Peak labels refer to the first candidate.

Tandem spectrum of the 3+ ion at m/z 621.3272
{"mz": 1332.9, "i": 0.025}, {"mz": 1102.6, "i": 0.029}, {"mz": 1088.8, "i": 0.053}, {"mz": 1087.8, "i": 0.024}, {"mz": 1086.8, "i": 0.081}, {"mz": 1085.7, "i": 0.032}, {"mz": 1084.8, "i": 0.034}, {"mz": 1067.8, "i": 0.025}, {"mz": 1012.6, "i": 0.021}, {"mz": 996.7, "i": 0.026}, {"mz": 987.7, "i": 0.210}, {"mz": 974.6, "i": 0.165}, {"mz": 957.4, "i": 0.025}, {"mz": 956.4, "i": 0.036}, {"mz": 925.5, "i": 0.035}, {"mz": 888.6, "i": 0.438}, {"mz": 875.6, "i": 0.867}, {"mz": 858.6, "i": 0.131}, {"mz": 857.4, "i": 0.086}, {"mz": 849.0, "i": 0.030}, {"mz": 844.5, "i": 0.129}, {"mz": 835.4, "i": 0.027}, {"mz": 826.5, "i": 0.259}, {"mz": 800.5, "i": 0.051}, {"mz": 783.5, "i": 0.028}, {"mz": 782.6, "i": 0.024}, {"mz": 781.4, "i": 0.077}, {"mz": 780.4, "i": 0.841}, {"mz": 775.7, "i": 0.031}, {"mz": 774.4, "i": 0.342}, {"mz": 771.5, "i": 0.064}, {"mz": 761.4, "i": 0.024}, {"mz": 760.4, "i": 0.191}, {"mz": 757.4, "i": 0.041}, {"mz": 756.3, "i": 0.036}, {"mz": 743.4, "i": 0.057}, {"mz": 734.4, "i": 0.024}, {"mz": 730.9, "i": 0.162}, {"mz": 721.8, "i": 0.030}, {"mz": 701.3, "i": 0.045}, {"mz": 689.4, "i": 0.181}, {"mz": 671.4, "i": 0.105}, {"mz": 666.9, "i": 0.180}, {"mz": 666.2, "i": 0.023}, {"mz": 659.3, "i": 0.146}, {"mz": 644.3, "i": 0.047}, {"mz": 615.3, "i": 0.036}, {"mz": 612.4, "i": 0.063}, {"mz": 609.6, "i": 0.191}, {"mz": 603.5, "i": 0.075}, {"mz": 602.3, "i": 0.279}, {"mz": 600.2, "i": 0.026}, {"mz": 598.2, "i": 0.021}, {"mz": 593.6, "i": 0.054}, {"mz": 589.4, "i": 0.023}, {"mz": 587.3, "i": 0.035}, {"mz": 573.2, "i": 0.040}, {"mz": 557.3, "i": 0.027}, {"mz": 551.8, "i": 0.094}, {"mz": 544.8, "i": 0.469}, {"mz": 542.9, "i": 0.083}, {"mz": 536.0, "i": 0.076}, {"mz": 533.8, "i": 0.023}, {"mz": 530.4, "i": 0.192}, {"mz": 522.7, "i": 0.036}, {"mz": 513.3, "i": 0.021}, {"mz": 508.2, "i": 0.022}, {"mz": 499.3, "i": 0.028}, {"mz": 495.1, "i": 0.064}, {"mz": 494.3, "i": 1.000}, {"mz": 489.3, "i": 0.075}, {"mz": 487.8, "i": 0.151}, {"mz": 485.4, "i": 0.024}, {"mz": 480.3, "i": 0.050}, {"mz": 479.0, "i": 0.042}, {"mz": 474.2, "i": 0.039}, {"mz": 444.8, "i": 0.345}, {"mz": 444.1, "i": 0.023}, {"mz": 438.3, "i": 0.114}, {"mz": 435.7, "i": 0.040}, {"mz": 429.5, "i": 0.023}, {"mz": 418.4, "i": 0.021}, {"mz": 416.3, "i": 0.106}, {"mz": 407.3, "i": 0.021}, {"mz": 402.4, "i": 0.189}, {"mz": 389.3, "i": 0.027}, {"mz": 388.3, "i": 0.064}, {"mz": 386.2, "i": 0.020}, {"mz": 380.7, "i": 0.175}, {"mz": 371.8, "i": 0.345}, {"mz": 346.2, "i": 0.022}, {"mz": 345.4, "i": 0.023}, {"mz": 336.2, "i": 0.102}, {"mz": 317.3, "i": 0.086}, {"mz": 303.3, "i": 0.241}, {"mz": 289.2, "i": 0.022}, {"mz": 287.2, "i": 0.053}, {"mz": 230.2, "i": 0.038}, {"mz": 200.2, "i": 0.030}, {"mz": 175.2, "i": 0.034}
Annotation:
m/z 175.2: y1 +R
m/z 303.3: y2 +Q
m/z 402.4: y3 +V
m/z 530.4: y4 +Q
m/z 659.3: y5 +E
m/z 774.4: y6 +D
m/z 875.6: y7 +T
m/z 438.3: y7++
m/z 974.6: y8 +V
m/z 487.8: y8++
m/z 1102.6: y9 +Q
m/z 551.8: y9++
m/z 287.2: b1 +[TMT6plex]-G
m/z 418.4: b2 +M
m/z 489.3: b3 +A
m/z 689.4: b5 +LS
m/z 760.4: b6 +A
m/z 888.6: b7 +Q
m/z 444.8: b7++
m/z 987.7: b8 +V
m/z 494.3: b8++
m/z 1088.8: b9 +T
m/z 544.8: b9++
m/z 1332.9: b11 +DE
m/z 666.9: b11++
m/z 730.9: b12++ +Q
m/z 780.4: b13++ +V
m/z 844.5: b14++ +Q
m/z 858.6: y7-NH3
m/z 542.9: y9-H2O++
m/z 671.4: b5-H2O
m/z 602.3: b4 or b10++
m/z 761.4: b6 13C
Candidate sequences:
* [TMT6plex]-GMALSAQVTDEQVQR (high, 99%)
Modified residues: a TMT 6/10/11-plex tag on the N-terminus
Elemental formula: C74[13C]4H133N22[15N]O27S
Calculated mass: 1860.9567 Da
Mass error: +1.7 ppm
Cleavages seen: 13 of 14
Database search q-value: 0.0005
Protein: Malic enzyme (PAPYR_8487, A0ABQ8UD51)
Residues: 415-429
Organism: Paratrimastix pyriformis
Specificity: one end was not made by the enzyme

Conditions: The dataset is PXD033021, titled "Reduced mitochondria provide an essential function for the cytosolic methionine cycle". The sample derives from Paratrimastix pyriformis. Protein digestion was performed with trypsin. How were the spectra acquired? On Orbitrap Fusion, using CID. Low-resolution MS/MS; allow 0.5 m/z on fragment masses.